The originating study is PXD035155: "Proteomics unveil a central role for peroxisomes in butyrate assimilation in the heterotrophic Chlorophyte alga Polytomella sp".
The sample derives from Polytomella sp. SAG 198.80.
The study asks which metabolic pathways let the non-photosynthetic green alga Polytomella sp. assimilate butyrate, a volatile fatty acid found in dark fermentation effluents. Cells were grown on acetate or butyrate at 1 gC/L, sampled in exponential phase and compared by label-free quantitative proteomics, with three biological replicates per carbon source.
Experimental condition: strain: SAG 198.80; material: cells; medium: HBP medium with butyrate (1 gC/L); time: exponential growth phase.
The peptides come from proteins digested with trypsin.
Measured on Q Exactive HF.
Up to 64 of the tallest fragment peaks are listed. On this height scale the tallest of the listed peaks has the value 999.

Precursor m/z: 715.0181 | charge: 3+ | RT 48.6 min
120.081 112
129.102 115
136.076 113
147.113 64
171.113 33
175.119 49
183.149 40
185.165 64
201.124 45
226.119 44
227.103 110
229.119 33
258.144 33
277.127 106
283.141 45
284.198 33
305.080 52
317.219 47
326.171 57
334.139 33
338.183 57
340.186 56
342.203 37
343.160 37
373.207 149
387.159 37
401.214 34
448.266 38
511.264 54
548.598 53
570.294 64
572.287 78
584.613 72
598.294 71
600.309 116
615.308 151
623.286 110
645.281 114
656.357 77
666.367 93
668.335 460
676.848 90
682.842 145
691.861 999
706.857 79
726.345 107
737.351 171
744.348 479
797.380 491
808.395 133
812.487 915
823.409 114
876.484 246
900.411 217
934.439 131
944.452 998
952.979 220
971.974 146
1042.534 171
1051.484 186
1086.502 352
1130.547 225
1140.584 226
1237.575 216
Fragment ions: {"944.452": "y8", "797.380": "y7", "744.348": "b7", "668.335": "y6", "1086.502": "b10", "600.309": "b11++", "129.102": "y1-H2O", "645.281": "b6", "136.076": "Imm-Y", "120.081": "Imm-F", "726.345": "b7-H2O", "147.113": "y1", "317.219": "y3", "448.266": "y4", "343.160": "int(LDN)", "342.203": "int(EVL)", "401.214": "b4", "334.139": "int(FEG)"}
Putative peptide: SGKQDEVLDNIFEGYMAVK
Probability: 0.99
Close rivals: none
Modified residues: none
Elemental formula: C94H147N23O32S
Calculated monoisotopic mass: 2142.0303 Da
Precursor error: +1.0 ppm
Bonds covered: 10 of 18
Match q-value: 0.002
Specificity: one end was not made by the enzyme
Stretches of unproven order: S1-Q4, D5-E6, L8-N10, G14-Y15, A17-V18